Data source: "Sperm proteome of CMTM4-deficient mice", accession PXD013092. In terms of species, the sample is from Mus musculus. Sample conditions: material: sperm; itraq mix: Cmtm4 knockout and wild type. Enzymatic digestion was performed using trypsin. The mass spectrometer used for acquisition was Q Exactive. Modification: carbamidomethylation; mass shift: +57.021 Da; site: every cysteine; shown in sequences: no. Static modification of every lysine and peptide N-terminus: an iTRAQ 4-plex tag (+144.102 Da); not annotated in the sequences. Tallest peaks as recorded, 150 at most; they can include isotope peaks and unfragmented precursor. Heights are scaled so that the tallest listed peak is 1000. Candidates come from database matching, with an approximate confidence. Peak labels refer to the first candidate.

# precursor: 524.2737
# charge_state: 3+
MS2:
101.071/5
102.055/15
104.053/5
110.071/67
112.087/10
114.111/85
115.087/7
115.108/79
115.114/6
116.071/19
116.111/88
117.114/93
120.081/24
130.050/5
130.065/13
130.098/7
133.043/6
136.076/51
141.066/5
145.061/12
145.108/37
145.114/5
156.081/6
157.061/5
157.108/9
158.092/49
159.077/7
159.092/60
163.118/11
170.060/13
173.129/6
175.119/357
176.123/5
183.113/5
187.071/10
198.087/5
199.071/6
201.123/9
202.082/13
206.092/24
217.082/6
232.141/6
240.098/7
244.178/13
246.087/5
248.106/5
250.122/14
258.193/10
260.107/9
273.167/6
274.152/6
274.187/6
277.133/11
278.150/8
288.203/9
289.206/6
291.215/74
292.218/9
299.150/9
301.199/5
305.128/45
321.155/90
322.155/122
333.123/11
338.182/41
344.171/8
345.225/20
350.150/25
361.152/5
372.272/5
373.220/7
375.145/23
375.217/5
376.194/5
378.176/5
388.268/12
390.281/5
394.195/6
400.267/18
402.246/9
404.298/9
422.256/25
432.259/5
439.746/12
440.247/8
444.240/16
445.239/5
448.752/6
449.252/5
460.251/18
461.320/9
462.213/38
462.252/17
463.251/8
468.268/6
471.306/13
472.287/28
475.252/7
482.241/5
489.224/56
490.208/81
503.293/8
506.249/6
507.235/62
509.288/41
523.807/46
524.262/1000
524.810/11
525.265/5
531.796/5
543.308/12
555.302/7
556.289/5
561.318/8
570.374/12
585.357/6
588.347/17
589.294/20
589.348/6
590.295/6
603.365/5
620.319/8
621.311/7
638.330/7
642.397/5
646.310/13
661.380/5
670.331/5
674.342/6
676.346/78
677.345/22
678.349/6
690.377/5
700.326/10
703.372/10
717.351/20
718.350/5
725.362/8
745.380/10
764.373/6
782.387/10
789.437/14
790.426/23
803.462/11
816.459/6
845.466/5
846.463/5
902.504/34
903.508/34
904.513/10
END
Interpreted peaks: [(291.22, "y1"), (422.26, "y2"), (509.29, "y3"), (638.33, "y4"), (725.36, "y5"), (782.39, "y6"), (244.18, "b1"), (375.22, "b2"), (462.25, "b3"), (561.32, "b4"), (676.35, "b5"), (789.44, "b6"), (274.19, "y1-17"), (620.32, "y4-18"), (764.37, "y6-18"), (444.24, "b3-18"), (543.31, "b4-18"), (102.06, "imm E"), (104.05, "imm M"), (145.11, "whole tag"), (114.11, "reporter ion"), (115.11, "reporter ion"), (115.11, "reporter ion"), (116.11, "reporter ion"), (117.11, "reporter ion"), (292.22, "y1 M+1"), (445.24, "b3-18 M+1"), (463.25, "b3 M+1"), (677.35, "b5 M+1"), (678.35, "b5 M+2")]
Top candidate: VMSVDLGSESMK (99%)
Modified residues: only the fixed ones
Formula: C60[13C]6H115N15[15N]2O22S2
Monoisotopic mass: 1569.7986 Da
Precursor error: +0.4 ppm
Matched intensity: 20%
Backbone bonds with an ion: 11 of 11
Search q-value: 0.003
Protein: Hypoxia up-regulated protein 1 (Hyou1, Q9JKR6)
Measured neutral mass: 1569.799 Da